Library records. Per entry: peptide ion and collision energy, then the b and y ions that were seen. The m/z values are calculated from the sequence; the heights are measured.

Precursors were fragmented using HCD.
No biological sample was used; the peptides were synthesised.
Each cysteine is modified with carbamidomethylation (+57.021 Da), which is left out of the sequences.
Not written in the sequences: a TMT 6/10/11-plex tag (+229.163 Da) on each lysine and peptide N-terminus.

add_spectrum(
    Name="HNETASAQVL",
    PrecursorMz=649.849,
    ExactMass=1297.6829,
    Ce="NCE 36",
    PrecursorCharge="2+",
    mzs=np.array([132.10,231.17,367.23,391.70,435.22,470.74,481.27,534.77,610.31,711.36,782.40,869.43,940.47,1068.53]),
    intensities=np.array([14,23,18,75,100,32,18,45,39,41,68,52,77,45]),
    annotation=["y1","y2","b1","b5 2+","b6 2+","b7 2+","b2","b8 2+","b3","b4","b5","b6","b7","b8"]
)

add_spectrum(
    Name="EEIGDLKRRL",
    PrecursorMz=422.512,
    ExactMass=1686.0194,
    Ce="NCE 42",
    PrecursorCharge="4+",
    mzs=np.array([222.66,267.86,288.20,305.55,343.90,359.21,362.90,400.60,401.28,443.61,457.83,467.28,488.26,515.34,543.85,601.34,658.36,664.91,773.39]),
    intensities=np.array([1,50,9,43,1,85,10,6,7,2,7,2,100,2,11,6,6,3,20]),
    annotation=["y3 2+","y4 3+","y2","y5 3+","y6 3+","b1","y7 3+","y8 3+","y4 2+","y9 3+","y5 2+","b8 3+","b2","y6 2+","y7 2+","b3","b4","y9 2+","b5"]
)

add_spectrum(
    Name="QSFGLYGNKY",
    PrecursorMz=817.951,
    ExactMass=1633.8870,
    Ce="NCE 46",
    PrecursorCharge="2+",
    mzs=np.array([358.23,445.26,539.34,592.33,649.35,653.38,710.40,762.43,873.47,925.50,1043.57]),
    intensities=np.array([100,62,19,39,98,8,24,29,12,5,6]),
    annotation=["b1","b2","y2","b3","b4","y3","y4","b5","y5","b6","y7"]
)